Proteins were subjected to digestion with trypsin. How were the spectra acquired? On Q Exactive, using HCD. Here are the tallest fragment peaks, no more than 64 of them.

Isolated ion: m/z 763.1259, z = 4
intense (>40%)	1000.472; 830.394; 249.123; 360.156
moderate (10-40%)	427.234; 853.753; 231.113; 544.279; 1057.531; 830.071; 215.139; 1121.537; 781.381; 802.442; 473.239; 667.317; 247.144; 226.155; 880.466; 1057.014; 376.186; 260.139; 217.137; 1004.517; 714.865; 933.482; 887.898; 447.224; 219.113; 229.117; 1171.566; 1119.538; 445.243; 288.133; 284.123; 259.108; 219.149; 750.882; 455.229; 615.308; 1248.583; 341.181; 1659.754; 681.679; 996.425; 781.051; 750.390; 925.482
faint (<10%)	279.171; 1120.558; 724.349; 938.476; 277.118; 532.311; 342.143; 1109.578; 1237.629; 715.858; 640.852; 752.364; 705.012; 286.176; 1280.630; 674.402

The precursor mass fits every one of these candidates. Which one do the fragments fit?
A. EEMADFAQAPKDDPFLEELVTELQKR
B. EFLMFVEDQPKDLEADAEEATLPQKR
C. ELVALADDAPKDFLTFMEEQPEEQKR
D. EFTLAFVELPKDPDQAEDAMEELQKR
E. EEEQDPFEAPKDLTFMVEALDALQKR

D
The number of matched b and y ions is 1 for A, 1 for B, 0 for C, 17 for D and 0 for E.

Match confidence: 0.99
Fragment assignments: internal TL 215.139, internal AF 219.113, internal FV-CO 219.149, internal PK 226.155, internal VE 229.117, internal FV 247.144, a2 249.123, b2-H2O 259.108, b2 277.118, internal TLA 286.176, internal PKD 341.181, b3-H2O 360.156, internal FVE 376.186, internal AFVE 447.224, b4-H2O 473.239, b5-H2O 544.279, y17 3+ 667.317, y18 3+ 705.012, y12 2+ 724.349, y20 3+ 781.051, y20 3+ iso1 781.381, y6 802.442, y21 3+ 830.071, y22 3+ 853.753, y15 2+ 887.898, y7 933.482, y17 2+ 1000.472, y8 1004.517, y18 2+ 1057.014, y9 1119.538, y19 2+ 1121.537, y10 1248.583, y14 1659.754